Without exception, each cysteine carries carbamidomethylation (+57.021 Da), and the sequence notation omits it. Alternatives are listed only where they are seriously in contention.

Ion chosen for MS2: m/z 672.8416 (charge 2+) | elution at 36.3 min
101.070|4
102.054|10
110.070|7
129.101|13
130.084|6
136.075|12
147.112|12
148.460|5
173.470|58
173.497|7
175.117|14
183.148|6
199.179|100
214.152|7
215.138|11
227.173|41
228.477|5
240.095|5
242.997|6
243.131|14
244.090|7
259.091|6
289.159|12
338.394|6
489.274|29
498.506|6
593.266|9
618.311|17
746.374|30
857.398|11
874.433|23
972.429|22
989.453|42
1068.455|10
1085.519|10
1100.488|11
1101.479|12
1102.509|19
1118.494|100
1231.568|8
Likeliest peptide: IIEDQQESINR
Conf.: 0.99
Modifications: none | Formula: C55H93N17O22 | Backbone bonds with an ion: 9 of 10 | Observed mass: 1343.669 Da | Order taken from the database: S8-I9
Peak identities:
* 101.070 = Q immonium
* 102.054 = E immonium
* 175.117 = y1
* 199.179 = a2
* 215.138 = int IE-CO
* 227.173 = b2
* 243.131 = int IE
* 244.090 = int DQ
* 289.159 = y2
* 489.274 = y4
* 618.311 = y5
* 746.374 = y6
* 857.398 = y7-NH3
* 874.433 = y7
* 972.429 = y8-NH3
* 989.453 = y8
* 1100.488 = y9-H2O
* 1101.479 = y9-NH3
* 1118.494 = y9
* 1231.568 = y10

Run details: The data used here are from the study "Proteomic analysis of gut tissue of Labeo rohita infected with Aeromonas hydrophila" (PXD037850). The material is from Labeo rohita. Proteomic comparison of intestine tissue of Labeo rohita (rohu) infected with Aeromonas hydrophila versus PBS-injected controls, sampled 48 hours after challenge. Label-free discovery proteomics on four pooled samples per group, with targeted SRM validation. Sample details: material: intestine tissue; treatment: vehicle (PBS injection); time: 48 hours post infection. Peptides were produced with trypsin as the protease. These are HCD spectra acquired on Orbitrap Fusion.